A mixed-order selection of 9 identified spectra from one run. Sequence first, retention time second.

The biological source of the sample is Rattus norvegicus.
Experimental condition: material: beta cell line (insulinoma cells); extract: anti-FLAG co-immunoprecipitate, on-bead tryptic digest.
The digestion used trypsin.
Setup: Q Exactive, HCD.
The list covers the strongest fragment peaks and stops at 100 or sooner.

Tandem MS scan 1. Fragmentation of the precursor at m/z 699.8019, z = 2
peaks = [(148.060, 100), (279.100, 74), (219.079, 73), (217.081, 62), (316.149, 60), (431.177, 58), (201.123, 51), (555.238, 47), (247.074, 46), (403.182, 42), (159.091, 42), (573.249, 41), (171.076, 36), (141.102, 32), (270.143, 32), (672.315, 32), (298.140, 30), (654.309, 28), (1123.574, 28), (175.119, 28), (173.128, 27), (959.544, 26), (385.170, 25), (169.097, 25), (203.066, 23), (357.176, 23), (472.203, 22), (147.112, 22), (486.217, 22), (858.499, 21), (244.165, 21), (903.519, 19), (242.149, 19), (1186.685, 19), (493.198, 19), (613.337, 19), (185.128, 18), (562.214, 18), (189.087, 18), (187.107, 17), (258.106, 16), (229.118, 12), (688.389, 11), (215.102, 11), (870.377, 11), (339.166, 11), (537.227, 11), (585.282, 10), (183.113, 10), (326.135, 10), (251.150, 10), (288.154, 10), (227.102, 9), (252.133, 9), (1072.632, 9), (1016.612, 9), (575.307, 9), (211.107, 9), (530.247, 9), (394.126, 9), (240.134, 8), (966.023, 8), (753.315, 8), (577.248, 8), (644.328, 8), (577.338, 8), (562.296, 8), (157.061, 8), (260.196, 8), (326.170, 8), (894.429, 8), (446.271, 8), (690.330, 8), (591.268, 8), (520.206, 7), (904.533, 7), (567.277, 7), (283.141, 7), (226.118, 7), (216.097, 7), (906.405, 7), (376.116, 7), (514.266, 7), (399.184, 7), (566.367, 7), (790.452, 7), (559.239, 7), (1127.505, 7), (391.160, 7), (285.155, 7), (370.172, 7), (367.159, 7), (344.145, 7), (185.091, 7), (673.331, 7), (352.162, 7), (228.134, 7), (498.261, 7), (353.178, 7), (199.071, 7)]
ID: SDISSTVSEVDME 99%
Marked peaks: y1 +E (148.060), y2 +M (279.100), y3 +D (394.126), y4 +V (493.198), b2 +SD (203.066), b3 +I (316.149), b4 +S (403.182), b6 +ST (591.268), b7 +V (690.330), b9 +SE (906.405), y3-H2O (376.116), b3-H2O (298.140), b4-H2O (385.170), b5-H2O (472.203), b6-H2O (573.249), b7-H2O (672.315), a3 (288.154), internal EVD-H2O (326.135), internal EVD (344.145), internal SEVD (431.177)
Retention time: 85.0 min

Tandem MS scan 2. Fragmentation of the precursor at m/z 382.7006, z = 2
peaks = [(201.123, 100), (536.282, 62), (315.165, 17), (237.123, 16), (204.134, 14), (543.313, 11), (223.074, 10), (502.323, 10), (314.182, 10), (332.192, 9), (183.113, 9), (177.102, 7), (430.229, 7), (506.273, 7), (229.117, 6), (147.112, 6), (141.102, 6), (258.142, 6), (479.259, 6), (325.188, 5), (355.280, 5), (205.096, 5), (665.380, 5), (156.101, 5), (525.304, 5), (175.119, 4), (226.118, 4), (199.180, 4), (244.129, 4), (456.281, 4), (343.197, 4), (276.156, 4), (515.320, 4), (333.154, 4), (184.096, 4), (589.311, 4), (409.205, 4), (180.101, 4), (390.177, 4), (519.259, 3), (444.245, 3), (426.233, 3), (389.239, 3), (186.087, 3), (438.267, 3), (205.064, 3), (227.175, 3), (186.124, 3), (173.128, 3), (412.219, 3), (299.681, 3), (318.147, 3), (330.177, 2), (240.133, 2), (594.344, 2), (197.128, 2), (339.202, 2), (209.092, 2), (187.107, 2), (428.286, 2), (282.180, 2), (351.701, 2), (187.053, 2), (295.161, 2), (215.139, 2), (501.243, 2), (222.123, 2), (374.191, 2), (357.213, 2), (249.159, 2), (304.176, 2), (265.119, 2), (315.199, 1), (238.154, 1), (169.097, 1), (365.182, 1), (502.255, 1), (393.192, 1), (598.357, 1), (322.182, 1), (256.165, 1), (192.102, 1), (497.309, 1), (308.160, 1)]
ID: DLGFQGK 99%
Marked peaks: y1 +K (147.112), y2 +G (204.134), y3 +Q (332.192), y4 +F (479.259), y4++ (240.133), y5 +G (536.282), y6++ +L (325.188), b2 +DL (229.117), y2-H2O (186.124), y2-NH3 (187.107), y3-H2O (314.182), y3-NH3 (315.165), y5-NH3 (519.259), a2 (201.123), a3 (258.142), p-NH3++ (374.191), internal GF-CO (177.102), internal QG (186.087), internal GF (205.096), internal GFQ (333.154), internal GFQG (390.177)
Retention time: 52.8 min

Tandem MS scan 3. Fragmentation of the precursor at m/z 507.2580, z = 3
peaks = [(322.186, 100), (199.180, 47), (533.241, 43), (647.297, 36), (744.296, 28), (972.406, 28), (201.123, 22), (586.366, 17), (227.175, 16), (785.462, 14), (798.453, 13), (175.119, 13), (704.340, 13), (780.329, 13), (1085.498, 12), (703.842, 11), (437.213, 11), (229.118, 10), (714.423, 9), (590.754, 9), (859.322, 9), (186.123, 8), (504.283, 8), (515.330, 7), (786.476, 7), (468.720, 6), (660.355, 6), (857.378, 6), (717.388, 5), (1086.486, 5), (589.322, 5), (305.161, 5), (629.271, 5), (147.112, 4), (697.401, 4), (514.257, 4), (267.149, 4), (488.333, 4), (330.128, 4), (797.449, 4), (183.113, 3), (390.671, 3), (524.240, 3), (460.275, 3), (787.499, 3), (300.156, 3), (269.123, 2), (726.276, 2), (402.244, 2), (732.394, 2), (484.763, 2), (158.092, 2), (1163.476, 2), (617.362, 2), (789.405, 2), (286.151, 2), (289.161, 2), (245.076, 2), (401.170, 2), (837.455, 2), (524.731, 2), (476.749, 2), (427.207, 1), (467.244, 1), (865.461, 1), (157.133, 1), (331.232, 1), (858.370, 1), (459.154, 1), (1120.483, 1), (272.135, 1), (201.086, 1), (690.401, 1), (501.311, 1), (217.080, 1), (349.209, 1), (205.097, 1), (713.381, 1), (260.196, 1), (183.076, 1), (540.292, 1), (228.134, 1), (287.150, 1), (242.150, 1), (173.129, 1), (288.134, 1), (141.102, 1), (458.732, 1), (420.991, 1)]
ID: LLLDERPMDDFR 99%
Marked peaks: y1 +R (175.119), y2 +F (322.186), y3 +D (437.213), y6 +PMD (780.329), y6++ (390.671), y7++ +R (468.720), y8++ +E (533.241), y9++ +D (590.754), y10++ +L (647.297), y11++ +L (703.842), b2 +LL (227.175), b8++ (484.763), y1-NH3 (158.092), y2-NH3 (305.161), y8-H2O++ (524.240), y8-NH3++ (524.731), y9-NH3 (1163.476), a2 (199.180), internal LD-CO (201.123), internal DE-CO (217.080), internal LD (229.118), internal DE (245.076), internal ER (286.151), internal PMDD (459.154), internal LDER (514.257), y11++ 13C (704.340)
Retention time: 78.5 min

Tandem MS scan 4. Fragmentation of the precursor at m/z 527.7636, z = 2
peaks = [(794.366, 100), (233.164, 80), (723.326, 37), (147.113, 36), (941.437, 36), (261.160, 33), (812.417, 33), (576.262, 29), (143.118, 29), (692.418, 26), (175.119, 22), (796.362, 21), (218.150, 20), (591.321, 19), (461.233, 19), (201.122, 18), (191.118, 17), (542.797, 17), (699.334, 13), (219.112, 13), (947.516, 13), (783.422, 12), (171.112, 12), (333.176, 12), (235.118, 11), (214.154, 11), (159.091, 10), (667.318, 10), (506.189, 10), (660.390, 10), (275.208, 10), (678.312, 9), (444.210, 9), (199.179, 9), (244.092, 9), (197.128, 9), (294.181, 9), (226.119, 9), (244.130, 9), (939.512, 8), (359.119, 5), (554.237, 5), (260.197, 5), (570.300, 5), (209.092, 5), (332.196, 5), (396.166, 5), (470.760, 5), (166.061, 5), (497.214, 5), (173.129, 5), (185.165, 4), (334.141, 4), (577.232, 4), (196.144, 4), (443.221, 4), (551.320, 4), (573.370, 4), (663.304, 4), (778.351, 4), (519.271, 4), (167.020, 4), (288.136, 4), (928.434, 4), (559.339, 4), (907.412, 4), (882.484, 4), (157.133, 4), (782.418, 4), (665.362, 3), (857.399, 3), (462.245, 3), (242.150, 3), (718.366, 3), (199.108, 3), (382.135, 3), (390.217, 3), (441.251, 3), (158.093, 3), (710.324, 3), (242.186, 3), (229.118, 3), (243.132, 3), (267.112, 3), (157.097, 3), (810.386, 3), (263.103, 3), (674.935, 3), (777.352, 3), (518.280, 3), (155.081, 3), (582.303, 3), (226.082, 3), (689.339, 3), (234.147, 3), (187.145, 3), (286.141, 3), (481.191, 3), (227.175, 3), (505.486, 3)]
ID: IFAFDQDAK 99%
Marked peaks: y1 +K (147.113), y2 +A (218.150), y3 +D (333.176), y4 +Q (461.233), y5 +D (576.262), y6 +F (723.326), y7 +A (794.366), y8 +F (941.437), b2 +IF (261.160), b3 +A (332.196), y2-NH3 (201.122), y4-H2O (443.221), y4-NH3 (444.210), a2 (233.164), internal FA-CO (191.118), internal FA (219.112), internal DQ (244.092), internal FD (263.103), internal AFD (334.141), internal DQD (359.119), internal FDQD (506.189)
Retention time: 69.6 min

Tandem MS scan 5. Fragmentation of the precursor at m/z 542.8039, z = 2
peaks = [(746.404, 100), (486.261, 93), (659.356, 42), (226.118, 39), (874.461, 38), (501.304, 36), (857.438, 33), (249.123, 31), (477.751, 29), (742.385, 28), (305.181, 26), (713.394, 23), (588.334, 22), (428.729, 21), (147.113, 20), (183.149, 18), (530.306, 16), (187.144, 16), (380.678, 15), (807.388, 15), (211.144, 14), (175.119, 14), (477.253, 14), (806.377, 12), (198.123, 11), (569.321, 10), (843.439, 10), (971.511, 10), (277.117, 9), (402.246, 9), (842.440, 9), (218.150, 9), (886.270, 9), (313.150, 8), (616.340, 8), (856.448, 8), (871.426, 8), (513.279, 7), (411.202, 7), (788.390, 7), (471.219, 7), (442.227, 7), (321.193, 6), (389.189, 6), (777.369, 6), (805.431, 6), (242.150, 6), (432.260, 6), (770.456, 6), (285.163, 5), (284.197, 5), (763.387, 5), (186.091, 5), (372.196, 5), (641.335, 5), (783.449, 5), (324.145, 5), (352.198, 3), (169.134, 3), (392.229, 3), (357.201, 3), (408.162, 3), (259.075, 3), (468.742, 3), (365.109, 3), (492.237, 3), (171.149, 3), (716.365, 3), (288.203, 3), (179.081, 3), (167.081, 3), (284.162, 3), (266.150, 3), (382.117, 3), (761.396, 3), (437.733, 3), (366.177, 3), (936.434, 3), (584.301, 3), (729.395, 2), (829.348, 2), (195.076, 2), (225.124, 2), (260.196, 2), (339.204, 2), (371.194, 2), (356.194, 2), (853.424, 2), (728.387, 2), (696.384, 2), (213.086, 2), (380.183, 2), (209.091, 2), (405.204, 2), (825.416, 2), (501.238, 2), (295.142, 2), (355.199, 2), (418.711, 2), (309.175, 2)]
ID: LPQSASPVSAK 99%
Marked peaks: y1 +K (147.113), y2 +A (218.150), y3 +S (305.181), y5 +PV (501.304), y6 +S (588.334), y8 +SA (746.404), y9 +Q (874.461), y9++ (437.733), y10 +P (971.511), y10++ (486.261), b2 +LP (211.144), b3 +Q (339.204), b6 +SAS (584.301), y5-H2O++ (242.150), y8-H2O (728.387), y9-H2O (856.448), y9-NH3 (857.438), y9-H2O++ (428.729), y10-H2O++ (477.253), y10-NH3++ (477.751), b3-H2O (321.193), a2 (183.149), internal PQ-CO (198.123), internal PQ (226.118), internal SPV-H2O (266.150), internal SPV (284.162), internal PQS-H2O (295.142), internal PQS (313.150), internal ASPV (355.199), internal SPVS (371.194), internal PQSAS (471.219)
Retention time: 43.8 min

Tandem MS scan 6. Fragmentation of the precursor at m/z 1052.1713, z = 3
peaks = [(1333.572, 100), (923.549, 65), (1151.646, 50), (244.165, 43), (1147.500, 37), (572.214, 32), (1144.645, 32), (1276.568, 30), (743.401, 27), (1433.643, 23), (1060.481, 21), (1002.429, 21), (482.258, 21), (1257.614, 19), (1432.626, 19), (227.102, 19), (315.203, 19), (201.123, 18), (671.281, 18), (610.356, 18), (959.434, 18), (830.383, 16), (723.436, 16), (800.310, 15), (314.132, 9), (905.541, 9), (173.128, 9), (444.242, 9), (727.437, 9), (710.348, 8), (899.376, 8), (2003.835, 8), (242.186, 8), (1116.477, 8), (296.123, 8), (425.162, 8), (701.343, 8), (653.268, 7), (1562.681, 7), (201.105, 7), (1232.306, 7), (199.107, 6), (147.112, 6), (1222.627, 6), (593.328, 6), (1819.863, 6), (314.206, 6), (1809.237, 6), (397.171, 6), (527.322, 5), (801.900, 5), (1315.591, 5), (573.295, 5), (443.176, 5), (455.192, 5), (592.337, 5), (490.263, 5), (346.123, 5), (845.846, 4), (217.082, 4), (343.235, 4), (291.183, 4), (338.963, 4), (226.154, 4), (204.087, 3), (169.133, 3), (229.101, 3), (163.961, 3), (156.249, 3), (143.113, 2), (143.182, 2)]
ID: SILKPSTPVPMPESEEVGESTEEQEEAPK 99%
Marked peaks: y1 +K (147.112), y2 +P (244.165), y3 +A (315.203), y4 +E (444.242), y5 +E (573.295), y6 +Q (701.343), y7 +E (830.383), y8 +E (959.434), y9 +T (1060.481), y10 +S (1147.500), y11 +E (1276.568), y12 +G (1333.572), y13 +V (1432.626), y18 (2003.835), y18++ (1002.429), y20++ +PM (1116.477), b2 +SI (201.123), b3 +L (314.206), b7 (727.437), b9 +PV (923.549), b11 +PM (1151.646), y2-H2O (226.154), b9-H2O (905.541), a2 (173.128), internal TP (199.107), internal PM-CO (201.105), internal ES (217.082), internal PE (227.102), internal PM (229.101), internal LK (242.186), internal PES-H2O (296.123), internal PES (314.132), internal ESE (346.123), internal PESE (443.176), internal PMPE (455.192), internal PSTPV (482.258), internal PESEE (572.214)
Retention time: 72.0 min

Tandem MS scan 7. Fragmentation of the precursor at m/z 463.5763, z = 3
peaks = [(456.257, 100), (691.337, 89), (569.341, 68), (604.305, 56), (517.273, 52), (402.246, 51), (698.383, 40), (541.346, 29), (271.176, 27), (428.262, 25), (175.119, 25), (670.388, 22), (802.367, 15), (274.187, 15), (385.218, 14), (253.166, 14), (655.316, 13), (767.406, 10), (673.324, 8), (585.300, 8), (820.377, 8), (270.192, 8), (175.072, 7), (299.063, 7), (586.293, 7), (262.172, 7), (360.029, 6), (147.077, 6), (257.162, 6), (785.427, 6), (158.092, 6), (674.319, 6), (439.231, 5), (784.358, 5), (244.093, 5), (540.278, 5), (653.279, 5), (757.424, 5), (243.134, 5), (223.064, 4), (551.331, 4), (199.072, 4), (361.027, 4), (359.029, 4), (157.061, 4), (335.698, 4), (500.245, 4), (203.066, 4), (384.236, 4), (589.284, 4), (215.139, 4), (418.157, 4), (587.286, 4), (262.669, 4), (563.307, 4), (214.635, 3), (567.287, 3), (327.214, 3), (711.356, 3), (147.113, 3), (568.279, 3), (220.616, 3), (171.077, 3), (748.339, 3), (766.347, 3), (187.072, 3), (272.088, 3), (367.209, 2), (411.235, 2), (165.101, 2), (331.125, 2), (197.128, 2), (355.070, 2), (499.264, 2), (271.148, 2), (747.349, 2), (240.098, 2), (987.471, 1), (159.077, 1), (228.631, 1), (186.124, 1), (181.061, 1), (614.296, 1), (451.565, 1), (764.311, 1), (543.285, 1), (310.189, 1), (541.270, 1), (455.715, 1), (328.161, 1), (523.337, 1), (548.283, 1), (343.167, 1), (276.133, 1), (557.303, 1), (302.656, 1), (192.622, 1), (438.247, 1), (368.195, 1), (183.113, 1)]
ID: LRGELESSDQVR 99%
Marked peaks: y1 +R (175.119), y2 +V (274.187), y3 +Q (402.246), y4 +D (517.273), y5 +S (604.305), y5++ (302.656), y6 +S (691.337), y7 +E (820.377), b2 +LR (270.192), b3 +G (327.214), b4 +E (456.257), b4++ (228.631), b5 +L (569.341), b6 +E (698.383), b9 +SSD (987.471), y1-NH3 (158.092), y2-NH3 (257.162), y3-H2O (384.236), y3-NH3 (385.218), y4-H2O (499.264), y4-NH3 (500.245), y5-H2O (586.293), y6-H2O (673.324), y7-H2O (802.367), b2-NH3 (253.166), b3-NH3 (310.189), b4-H2O (438.247), b4-NH3 (439.231), b5-H2O (551.331), b7-H2O (767.406), a4 (428.262), a5 (541.346), a6 (670.388), internal SS-CO (147.077), internal SS-H2O (157.061), internal GE-CO (159.077), internal SS (175.072), internal GE (187.072), internal SD (203.066), internal EL-CO (215.139), internal EL (243.134), internal DQ (244.093), internal SDQ (331.125), internal SSDQ (418.157)
Retention time: 41.4 min

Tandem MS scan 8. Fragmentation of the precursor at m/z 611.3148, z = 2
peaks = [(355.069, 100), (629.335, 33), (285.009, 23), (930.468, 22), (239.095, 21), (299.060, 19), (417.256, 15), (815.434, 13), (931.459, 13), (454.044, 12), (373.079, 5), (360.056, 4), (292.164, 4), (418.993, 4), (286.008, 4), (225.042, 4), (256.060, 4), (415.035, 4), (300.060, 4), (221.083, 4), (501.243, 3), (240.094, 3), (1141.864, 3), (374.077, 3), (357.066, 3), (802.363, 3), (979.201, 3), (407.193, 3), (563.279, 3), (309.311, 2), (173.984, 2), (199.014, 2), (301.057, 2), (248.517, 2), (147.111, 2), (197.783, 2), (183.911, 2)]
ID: YKDSVPDNRK 98%
Marked peaks: y1 +K (147.111), y3 +NR (417.256), y5 +PD (629.335), y7 +SV (815.434), y8 +D (930.468), b2 +YK (292.164), b3 +D (407.193)
Retention time: 28.9 min

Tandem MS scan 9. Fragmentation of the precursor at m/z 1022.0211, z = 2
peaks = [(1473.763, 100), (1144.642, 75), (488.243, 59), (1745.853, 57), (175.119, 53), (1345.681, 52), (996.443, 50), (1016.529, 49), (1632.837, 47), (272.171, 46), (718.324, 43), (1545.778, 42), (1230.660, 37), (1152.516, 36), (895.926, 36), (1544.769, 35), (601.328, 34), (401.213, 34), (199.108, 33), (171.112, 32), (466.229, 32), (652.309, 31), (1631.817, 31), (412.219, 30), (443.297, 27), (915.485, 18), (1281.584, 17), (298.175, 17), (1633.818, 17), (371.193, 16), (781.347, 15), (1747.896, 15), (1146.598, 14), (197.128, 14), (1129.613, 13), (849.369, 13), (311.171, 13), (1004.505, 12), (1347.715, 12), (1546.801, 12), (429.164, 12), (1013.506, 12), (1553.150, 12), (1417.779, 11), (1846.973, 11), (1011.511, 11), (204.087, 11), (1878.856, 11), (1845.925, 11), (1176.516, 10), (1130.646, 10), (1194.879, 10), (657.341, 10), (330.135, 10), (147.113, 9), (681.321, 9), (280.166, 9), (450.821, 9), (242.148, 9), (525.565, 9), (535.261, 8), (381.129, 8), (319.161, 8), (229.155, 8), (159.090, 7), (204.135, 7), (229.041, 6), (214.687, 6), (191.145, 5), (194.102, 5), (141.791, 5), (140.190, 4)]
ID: TPVNSAGADTLTTNVISPER 99%
Marked peaks: y1 +R (175.119), y3 +PE (401.213), y4 +S (488.243), y5 +I (601.328), y8 +TNV (915.485), y9 +T (1016.529), y10 +L (1129.613), y11 +T (1230.660), y12 +D (1345.681), y14 +GA (1473.763), y15 +A (1544.769), y16 +S (1631.817), y17 +N (1745.853), b2 +TP (199.108), b3 +V (298.175), b4 +N (412.219), b3-H2O (280.166), b8-NH3 (681.321), a2 (171.112), p-NH3++ (1013.506), internal PV (197.128), internal PVN (311.171), y15 13C (1545.778)
Retention time: 72.0 min